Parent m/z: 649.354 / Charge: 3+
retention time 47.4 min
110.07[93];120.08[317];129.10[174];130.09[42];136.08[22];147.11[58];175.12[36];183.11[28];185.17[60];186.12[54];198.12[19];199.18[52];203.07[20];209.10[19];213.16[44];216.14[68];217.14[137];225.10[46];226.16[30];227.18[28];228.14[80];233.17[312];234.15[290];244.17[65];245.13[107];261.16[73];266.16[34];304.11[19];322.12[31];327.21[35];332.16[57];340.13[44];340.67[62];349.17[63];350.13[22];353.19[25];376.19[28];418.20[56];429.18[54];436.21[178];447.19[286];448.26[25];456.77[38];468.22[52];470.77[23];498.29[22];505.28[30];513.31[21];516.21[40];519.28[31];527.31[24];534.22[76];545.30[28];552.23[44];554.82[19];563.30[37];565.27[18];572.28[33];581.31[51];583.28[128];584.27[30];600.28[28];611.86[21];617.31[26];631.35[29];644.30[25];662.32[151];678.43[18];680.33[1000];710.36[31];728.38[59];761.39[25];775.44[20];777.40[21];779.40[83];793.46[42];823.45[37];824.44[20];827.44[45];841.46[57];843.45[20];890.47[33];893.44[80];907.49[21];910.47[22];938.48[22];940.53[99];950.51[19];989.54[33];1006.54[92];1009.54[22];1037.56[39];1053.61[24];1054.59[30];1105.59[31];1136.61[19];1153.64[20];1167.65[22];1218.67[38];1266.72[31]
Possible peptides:
  LFDSHKLVLNVPFSDSK	0.99
PTMs: none; Calculated monoisotopic mass: 1945.0309 Da; From protein: Protein-arginine deiminase type-1 (PADI1, Q9ULC6); Residues: 193-209; Protein's organism: Homo sapiens
Peaks accounted for: immonium H at 110.07; immonium F at 120.08; y1-H2O at 129.10; y1-NH3 at 130.09; y1 at 147.11; internal LV-CO at 185.17; internal DS at 203.07; internal LV at 213.16; y2-H2O at 216.14; internal PF-CO at 217.14; internal SH at 225.10; internal LN at 228.14; a2 at 233.17; y2 at 234.15; internal PF at 245.13; b2 at 261.16; internal HK at 266.16; internal DSH-H2O at 322.12; internal VLN at 327.21; internal PFS at 332.16; internal DSH at 340.13; y6 2+ at 340.67; y3 at 349.17; internal FDS at 350.13; internal SHK at 353.19; b3 at 376.19; y4-H2O at 418.20; y4 at 436.21; internal PFSD at 447.19; internal DSHK at 468.22; b8 2+ at 470.77; b9 2+ at 527.31; internal PFSDS at 534.22; y5-H2O at 565.27; a5 at 572.28; y5 at 583.28; b5 at 600.28; y6-H2O at 662.32; y6 at 680.33; b6-H2O at 710.36; b6 at 728.38; y7-H2O at 761.39; y7 at 779.40; b7-H2O at 823.45; b7 at 841.46; y15 2+ at 843.45; y8 at 893.44; b8 at 940.53; y9 at 1006.54; b9 at 1053.61; y10 at 1105.59; b10 at 1167.65; y11 at 1218.67; b11 at 1266.72

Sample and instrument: The sample originates from Homo sapiens. Proteolysis: trypsin. How were the ions fragmented? By HCD.